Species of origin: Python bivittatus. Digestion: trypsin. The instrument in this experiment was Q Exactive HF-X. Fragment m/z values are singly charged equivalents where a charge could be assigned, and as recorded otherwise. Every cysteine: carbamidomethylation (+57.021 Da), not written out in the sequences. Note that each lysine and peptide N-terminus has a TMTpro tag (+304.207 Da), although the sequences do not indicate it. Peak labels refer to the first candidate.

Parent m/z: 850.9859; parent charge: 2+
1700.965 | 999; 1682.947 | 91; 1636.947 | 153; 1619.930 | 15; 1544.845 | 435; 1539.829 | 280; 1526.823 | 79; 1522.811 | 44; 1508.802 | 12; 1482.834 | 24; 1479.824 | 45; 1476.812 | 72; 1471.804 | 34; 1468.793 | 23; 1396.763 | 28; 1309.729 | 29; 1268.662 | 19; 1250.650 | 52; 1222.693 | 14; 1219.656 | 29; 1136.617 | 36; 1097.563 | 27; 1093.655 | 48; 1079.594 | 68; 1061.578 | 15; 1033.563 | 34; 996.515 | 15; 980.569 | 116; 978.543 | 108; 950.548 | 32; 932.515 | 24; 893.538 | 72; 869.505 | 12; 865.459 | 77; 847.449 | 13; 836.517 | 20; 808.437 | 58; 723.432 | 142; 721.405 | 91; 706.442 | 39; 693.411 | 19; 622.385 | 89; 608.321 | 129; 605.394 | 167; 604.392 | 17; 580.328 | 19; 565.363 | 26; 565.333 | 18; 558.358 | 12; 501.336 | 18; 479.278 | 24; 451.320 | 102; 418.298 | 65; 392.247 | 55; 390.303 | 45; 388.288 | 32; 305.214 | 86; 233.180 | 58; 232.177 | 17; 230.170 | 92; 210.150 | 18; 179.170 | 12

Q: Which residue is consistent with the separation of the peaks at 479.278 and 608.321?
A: Gap 129.043: glutamate (E), residue mass 129.043.

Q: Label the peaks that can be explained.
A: [(305.214, "whole tag"), (392.247, "b1"), (451.320, "y1"), (479.278, "b2"), (565.363, "y2"), (580.328, "a3"), (608.321, "b3"), (622.385, "y3"), (693.411, "a4"), (721.405, "b4"), (723.432, "y4"), (808.437, "b5"), (836.517, "y5"), (847.449, "b6-18"), (865.459, "b6"), (893.538, "y6"), (950.548, "a7"), (978.543, "b7"), (980.569, "y7"), (1061.578, "b8-18"), (1079.594, "b8"), (1093.655, "y8"), (1136.617, "b9"), (1222.693, "y9"), (1250.650, "b10"), (1309.729, "y10"), (1700.965, "precursor")]

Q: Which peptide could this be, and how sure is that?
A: {"SSEISGITGNK": 0.99}

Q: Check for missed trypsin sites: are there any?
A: None present.

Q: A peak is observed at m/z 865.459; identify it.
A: The ion b6 accounts for m/z 865.459: the first 6 residues (SSEISG), charge 1+.

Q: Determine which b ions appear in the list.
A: b1, b2, b3, b4, b5, b6, b7, b8, b9 and b10.

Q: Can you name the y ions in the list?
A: y1, y2, y3, y4, y5, y6, y7, y8, y9 and y10.